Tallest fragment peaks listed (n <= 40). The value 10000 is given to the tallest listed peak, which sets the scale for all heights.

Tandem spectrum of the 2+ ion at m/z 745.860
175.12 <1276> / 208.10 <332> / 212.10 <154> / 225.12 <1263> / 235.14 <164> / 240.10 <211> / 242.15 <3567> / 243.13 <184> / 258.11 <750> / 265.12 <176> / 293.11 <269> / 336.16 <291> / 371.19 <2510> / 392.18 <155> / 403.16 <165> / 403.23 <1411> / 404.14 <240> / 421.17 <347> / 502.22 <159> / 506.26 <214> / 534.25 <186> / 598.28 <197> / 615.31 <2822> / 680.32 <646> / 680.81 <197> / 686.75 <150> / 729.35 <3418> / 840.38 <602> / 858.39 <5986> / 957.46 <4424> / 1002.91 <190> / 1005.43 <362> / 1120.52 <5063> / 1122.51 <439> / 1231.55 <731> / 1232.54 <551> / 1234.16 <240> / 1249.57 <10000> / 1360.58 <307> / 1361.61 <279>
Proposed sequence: LQEYVENPDLDR [near certain, 99%]
Modifications: none; Monoisotopic mass: 1489.7049 Da; Matched intensity: 93%; Backbone bonds with an ion: 8 of 11; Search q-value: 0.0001; Source protein: Serine/threonine-protein kinase/endoribonuclease IRE2 (ERN2, Q76MJ5); Species: Homo sapiens; Neutral mass: 1489.705 Da; Termini: one end was not made by the enzyme; Residues the ladder does not order: L1-Q2, P8-D9, L10-D11
Fragment annotation: 175.12 [y1], 403.23 [y3], 615.31 [y5], 729.35 [y6], 858.39 [y7], 957.46 [y8], 1120.52 [y9], 1249.57 [y10], 242.15 [b2], 371.19 [b3], 534.25 [b4], 598.28 [y5-NH3], 840.38 [y7-H2O], 1231.55 [y10-H2O], 1232.54 [y10-NH3], 680.32 [y11-H2O 2+], 680.81 [y11-NH3 2+], 225.12 [b2-NH3], 506.26 [a4], 212.10 [internal NP], 240.10 [internal QE-H2O], 258.11 [internal QE], 265.12 [internal EY-CO], 293.11 [internal EY], 392.18 [internal EYV], 403.16 [internal QEY-H2O], 421.17 [internal QEY]

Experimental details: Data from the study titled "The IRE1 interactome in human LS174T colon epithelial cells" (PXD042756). Sample: Homo sapiens. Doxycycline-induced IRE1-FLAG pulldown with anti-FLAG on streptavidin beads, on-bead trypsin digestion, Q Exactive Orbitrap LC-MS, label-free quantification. Digestion: trypsin. The mass spectrometer was Q Exactive. Fragment peaks have been charge-reduced to 1+ wherever their charge could be determined.